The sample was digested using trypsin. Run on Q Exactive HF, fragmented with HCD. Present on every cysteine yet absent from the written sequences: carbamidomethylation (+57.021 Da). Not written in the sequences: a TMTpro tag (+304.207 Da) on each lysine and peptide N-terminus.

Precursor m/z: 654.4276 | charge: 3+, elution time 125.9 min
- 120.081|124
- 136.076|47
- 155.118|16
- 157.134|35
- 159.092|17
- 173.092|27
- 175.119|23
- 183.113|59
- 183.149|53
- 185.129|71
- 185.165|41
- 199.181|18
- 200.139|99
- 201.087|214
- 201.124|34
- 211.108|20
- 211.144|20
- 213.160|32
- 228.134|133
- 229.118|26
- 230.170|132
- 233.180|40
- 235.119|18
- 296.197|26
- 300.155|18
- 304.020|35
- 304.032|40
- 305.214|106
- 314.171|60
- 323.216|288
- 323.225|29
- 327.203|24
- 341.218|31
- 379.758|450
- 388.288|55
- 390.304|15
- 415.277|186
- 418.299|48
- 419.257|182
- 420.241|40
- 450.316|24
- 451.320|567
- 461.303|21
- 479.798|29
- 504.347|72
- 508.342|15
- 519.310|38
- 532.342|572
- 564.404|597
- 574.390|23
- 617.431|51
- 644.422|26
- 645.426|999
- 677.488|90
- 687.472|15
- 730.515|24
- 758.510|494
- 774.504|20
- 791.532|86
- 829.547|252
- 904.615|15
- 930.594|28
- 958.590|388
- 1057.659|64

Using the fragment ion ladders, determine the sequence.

The precursor sits at m/z 654.4276 with charge 3+, so the neutral mass is 1960.261 Da.

y series (read from the C-terminus; start 19.018, water plus a proton):
y1 451.320: +432.302 = K(+304.21)
y2 564.404: +113.084 = L/I
y3 677.488: +113.084 = L/I
y4 791.532: +114.044 = N
y5 904.615: +113.083 = L/I
How far from the last y ion to MH+? 1056.65 = an unassigned stretch

Take a proton (1.007) as the start and read the b series from the N-terminus:
b1 419.257: +418.250 = N with the terminal +304.21
b2 532.342: +113.085 = L/I
b3 645.426: +113.084 = L/I
b4 758.510: +113.084 = L/I
b5 829.547: +71.037 = A
b6 958.590: +129.043 = E
b7 1057.659: +99.069 = V

The peptide in the match is NLLLAEVINIIK, at 1960.258 Da by calculation. The ladders do not distinguish L from I.

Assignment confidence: very high, 99%
What each peak is:
- 645.426: b3
- 564.404: y2
- 532.342: b2
- 451.320: y1
- 758.510: b4
- 958.590: b6
- 829.547: b5
- 201.087: internal-AE
- 419.257: b1
- 228.134: internal-IN
- 305.214: whole tag
- 200.139: internal-IN-CO
- 677.488: y3
- 791.532: y4
- 504.347: a2
- 185.129: internal-LA
- 1057.659: b7
- 314.171: internal-LAE
- 617.431: a3
- 185.165: internal-VI-CO
- 157.134: internal-LA-CO
- 201.124: internal-EV-CO
- 213.160: internal-VI
- 341.218: internal-INI
- 930.594: a6
- 173.092: internal-AE-CO
- 229.118: internal-EV
- 730.515: a4
- 327.203: internal-VIN
- 774.504: y4-NH3
- 211.108: internal-EV-H2O
- 300.155: internal-AEV
- 904.615: y5